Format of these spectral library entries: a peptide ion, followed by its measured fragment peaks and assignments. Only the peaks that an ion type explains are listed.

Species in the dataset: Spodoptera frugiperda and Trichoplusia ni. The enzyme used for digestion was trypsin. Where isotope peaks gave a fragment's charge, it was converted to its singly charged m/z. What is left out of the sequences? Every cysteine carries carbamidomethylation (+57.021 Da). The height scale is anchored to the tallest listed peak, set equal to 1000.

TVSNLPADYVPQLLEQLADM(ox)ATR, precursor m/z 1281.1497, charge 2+
173.129[168] "a2"
175.119[52] "y1"
201.123[238] "b2"
270.145[59] "b3-H2O"
276.167[27] "y2"
284.124[388] "internal PAD"
288.155[30] "b3"
301.151[48] "internal VSN"
315.166[121] "internal SNL"
339.203[36] "internal PQL"
347.204[36] "y3"
384.188[141] "b4-H2O"
397.207[25] "internal LPAD"
402.198[136] "b4"
430.241[163] "y4-CH4SO"
447.188[320] "internal PADY"
487.288[86] "a5"
494.238[149] "y4"
497.272[87] "b5-H2O"
498.258[73] "b5-NH3"
515.283[258] "b5"
545.270[28] "y5-CH4SO"
546.256[182] "internal PADYV"
609.266[41] "y5"
616.303[50] "y6-CH4SO"
680.303[64] "y6"
729.389[29] "y7-CH4SO"
793.383[35] "y7"
857.448[52] "y8-CH4SO"
921.442[53] "y8"
944.445[19] "b9-NH3"
961.464[45] "b9"
986.492[57] "y9-CH4SO"
1042.514[30] "b10-H2O"
1050.489[74] "y9"
1060.530[27] "b10"
1099.570[69] "y10-CH4SO"
1163.573[86] "y10"
1212.656[42] "y11-CH4SO"
1276.654[39] "y11"
1437.769[1000] "y13-CH4SO"
1483.760[38] "y13-H2O"
1501.768[777] "y13"
1536.843[117] "y14-CH4SO"
1600.840[37] "y14"
1699.910[44] "y15-CH4SO"
1700.899[52] "y15-CH4SO M+1"
1763.886[47] "y15"
1814.934[34] "y16-CH4SO"
2047.031[50] "y18"
Assignment confidence: high, 99%

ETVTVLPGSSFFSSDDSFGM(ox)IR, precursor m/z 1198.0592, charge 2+
120.081[153] "F immonium"
175.119[130] "y1"
213.087[258] "b2-H2O"
231.097[124] "b2"
242.113[65] "internal PGS"
312.155[261] "b3-H2O"
330.166[116] "b3"
413.202[677] "b4-H2O"
431.212[174] "b4"
512.271[395] "b5-H2O"
530.281[82] "b5"
625.356[53] "b6-H2O"
662.363[255] "y6-CH4SO"
726.359[155] "y6"
777.389[135] "y7-CH4SO"
841.387[89] "y7"
979.450[50] "y9-CH4SO"
1043.447[61] "y9"
1066.477[114] "y10-CH4SO"
1130.476[112] "y10"
1213.542[103] "y11-CH4SO"
1277.547[49] "y11"
1360.616[64] "y12-CH4SO"
1424.613[46] "y12"
1447.647[58] "y13-CH4SO"
1591.701[68] "y15-CH4SO"
1688.752[1000] "y16-CH4SO"
1752.751[461] "y16"
1801.835[154] "y17-CH4SO"
Assignment confidence: high, 99%

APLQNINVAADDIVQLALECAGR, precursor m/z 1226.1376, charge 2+
141.102[191] "a2"
158.093[21] "y1-NH3"
169.097[320] "b2"
175.119[238] "y1"
183.149[104] "internal PL-CO"
211.144[85] "internal PL"
228.134[105] "internal NI"
232.140[79] "y2"
242.150[46] "internal LQ"
243.110[140] "internal QN"
243.131[31] "internal LE"
264.170[110] "b3-H2O"
282.179[135] "b3"
303.177[82] "y3"
327.202[22] "internal INV"
339.203[395] "internal PLQ"
342.176[34] "internal NIN"
356.193[115] "internal LQN"
410.240[178] "b4"
441.245[31] "internal NINV"
453.246[205] "internal PLQN"
463.205[189] "y4"
470.232[23] "internal QNIN"
507.262[171] "b5-NH3"
524.284[255] "b5"
566.333[217] "internal PLQNI"
592.249[218] "y5"
609.370[145] "a6"
619.360[22] "b6-H2O"
620.339[92] "b6-NH3"
637.366[229] "b6"
705.334[253] "y6"
734.384[85] "b7-NH3"
751.408[123] "b7"
776.370[412] "y7"
822.487[27] "a8"
833.451[130] "b8-NH3"
850.477[122] "b8"
889.450[228] "y8"
921.506[31] "b9"
1017.509[291] "y9"
1116.588[310] "y10"
1229.667[400] "y11"
1344.695[428] "y12"
1459.724[384] "y13"
1530.756[666] "y14"
1601.793[1000] "y15"
1700.855[153] "y16"
1797.894[167] "y17-NH3"
1814.912[764] "y17"
1927.987[143] "y18"
2042.041[204] "y19"
Assignment confidence: high, 99%

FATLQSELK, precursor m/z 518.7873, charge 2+
120.081[1000] "F immonium"
129.102[111] "y1-H2O"
130.087[61] "y1-NH3"
147.113[123] "y1"
191.118[357] "a2"
219.113[192] "b2"
242.186[16] "y2-H2O"
260.197[120] "y2"
302.149[47] "b3-H2O"
320.161[51] "b3"
343.197[27] "internal TLQ"
371.228[33] "y3-H2O"
389.242[18] "y3"
433.246[23] "b4"
476.273[118] "y4"
586.319[43] "y5-H2O"
587.305[82] "y5-NH3"
604.330[105] "y5"
717.415[92] "y6"
818.461[169] "y7"
871.489[45] "y8-H2O"
889.499[70] "y8"
Assignment confidence: high, 99%

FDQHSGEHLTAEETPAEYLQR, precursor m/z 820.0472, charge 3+
110.072[249] "H immonium"
120.081[142] "F immonium"
141.102[49] "internal PA-CO"
145.097[27] "internal TA-CO"
169.097[62] "internal PA"
173.092[64] "internal TA"
175.119[117] "y1"
201.087[48] "internal AE"
215.139[30] "internal LT"
235.108[39] "a2"
251.151[31] "internal HL"
263.103[63] "b2"
286.151[25] "y2-NH3"
298.139[65] "internal PAE"
302.135[27] "internal TAE"
303.177[38] "y2"
324.127[23] "internal GEH"
342.129[30] "internal EET-H2O"
360.140[22] "internal EET"
391.162[31] "b3"
411.161[47] "internal HSGE"
416.262[43] "y3"
431.176[23] "internal TAEE"
460.685[26] "b8-H2O^2"
461.202[55] "internal PAEY"
500.225[62] "a4"
528.221[58] "b4"
579.326[167] "y4"
615.250[39] "b5"
708.368[118] "y5"
779.404[150] "y6"
782.834[23] "b14-H2O^2"
801.314[106] "b7"
859.433[42] "y7-NH3"
876.457[1000] "y7"
910.380[336] "a8"
920.360[20] "b8-H2O"
938.375[528] "b8"
977.505[226] "y8"
1023.464[166] "a9"
1033.446[31] "b9-H2O"
1051.459[200] "b9"
1088.537[42] "y9-H2O"
1106.547[157] "y9"
1134.496[260] "b10-H2O"
1152.510[167] "b10"
1205.530[147] "b11-H2O"
1217.578[31] "y10-H2O"
1223.543[112] "b11"
1235.590[137] "y10"
1306.627[147] "y11"
1324.593[26] "a12"
1334.569[58] "b12-H2O"
1352.585[144] "b12"
1389.661[27] "y12-H2O"
1407.673[156] "y12"
1463.613[31] "b13-H2O"
1481.626[99] "b13"
1520.755[27] "y13"
1582.673[30] "b14"
1640.803[24] "y14-NH3"
2049.948[22] "y18-H2O"
Assignment confidence: high, 99%